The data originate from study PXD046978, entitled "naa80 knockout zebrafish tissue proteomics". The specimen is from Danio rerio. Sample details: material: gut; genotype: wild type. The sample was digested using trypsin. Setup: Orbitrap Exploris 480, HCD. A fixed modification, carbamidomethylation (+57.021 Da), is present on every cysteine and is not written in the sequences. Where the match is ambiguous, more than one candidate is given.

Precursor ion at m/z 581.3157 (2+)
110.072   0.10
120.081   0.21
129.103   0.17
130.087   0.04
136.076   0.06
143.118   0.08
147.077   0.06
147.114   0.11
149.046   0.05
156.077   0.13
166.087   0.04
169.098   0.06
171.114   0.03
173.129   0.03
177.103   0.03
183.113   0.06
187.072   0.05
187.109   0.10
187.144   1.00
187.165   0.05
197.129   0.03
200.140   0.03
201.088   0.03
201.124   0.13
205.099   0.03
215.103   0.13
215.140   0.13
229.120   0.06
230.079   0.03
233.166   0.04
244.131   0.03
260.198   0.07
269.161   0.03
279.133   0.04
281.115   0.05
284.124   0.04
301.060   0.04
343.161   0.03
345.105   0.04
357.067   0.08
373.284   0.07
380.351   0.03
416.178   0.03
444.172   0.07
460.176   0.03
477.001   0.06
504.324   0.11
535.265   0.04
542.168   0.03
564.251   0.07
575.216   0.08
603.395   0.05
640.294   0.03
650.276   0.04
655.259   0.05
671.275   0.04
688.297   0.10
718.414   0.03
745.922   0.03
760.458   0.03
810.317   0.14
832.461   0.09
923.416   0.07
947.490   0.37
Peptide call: TLDNDVMLIK
Match probability: 0.99
Mods: none
Chemical formula: C50H88N12O17S
Monoisotopic mass: 1160.6111 Da
Precursor error: +4.9 ppm
Share of listed intensity explained: 55%
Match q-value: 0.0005
Source protein: trypsin (prss1, Q561Z7)
Species: Danio rerio
Measured neutral mass: 1160.617 Da
Cleavage: one end was not made by the enzyme
Order not shown by the fragments: T1-L2
Assignments: 129.103: y1-H2O; 130.087: y1-NH3; 147.114: y1; 187.109: internal-DV-CO; 187.144: a2; 197.129: b2-H2O; 201.124: internal-LD-CO; 215.103: internal-DV; 215.140: b2; 229.120: internal-LD; 230.079: internal-DN; 260.198: y2; 343.161: internal-LDN; 345.105: internal-DND; 373.284: y3; 444.172: internal-DNDV; 504.324: y4; 603.395: y5; 640.294: b6-H2O; 718.414: y6; 832.461: y7; 947.490: y8